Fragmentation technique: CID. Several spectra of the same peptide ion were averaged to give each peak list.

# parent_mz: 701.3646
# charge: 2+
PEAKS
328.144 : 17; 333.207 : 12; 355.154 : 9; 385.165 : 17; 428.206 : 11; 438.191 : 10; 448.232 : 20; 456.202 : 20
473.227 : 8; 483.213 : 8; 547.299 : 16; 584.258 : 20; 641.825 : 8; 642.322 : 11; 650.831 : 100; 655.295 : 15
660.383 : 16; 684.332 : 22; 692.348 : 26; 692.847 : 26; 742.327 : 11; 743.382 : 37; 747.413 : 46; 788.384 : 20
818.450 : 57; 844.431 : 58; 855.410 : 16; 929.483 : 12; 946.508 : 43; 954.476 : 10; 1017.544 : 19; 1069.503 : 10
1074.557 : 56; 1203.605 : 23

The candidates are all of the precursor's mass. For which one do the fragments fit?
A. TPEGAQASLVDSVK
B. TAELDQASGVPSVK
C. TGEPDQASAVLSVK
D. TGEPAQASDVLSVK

(A)
Matched ions (b and y): 20 for A, 3 for B, 5 for C and 13 for D.

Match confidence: confident
Peak assignments: 328.144 = b_3, 333.207 = y_3, 355.154 = PEGA internal, 385.165 = b_4, 428.206 = a_5, 438.191 = b_5-H2O, 448.232 = y_4, 456.202 = b_5, 483.213 = PEGAQ internal, 547.299 = y_5, 584.258 = b_6, 641.825 = y_13-H2O++, 642.322 = y_13-NH3++, 650.831 = y_13++, 655.295 = b_7, 660.383 = y_6, 692.348 = parent-H2O++, 692.847 = parent-NH3++, 742.327 = b_8, 747.413 = y_7, 818.450 = y_8, 855.410 = b_9, 929.483 = y_9-NH3, 946.508 = y_9, 954.476 = b_10, 1017.544 = y_10, 1069.503 = b_11, 1074.557 = y_11, 1203.605 = y_12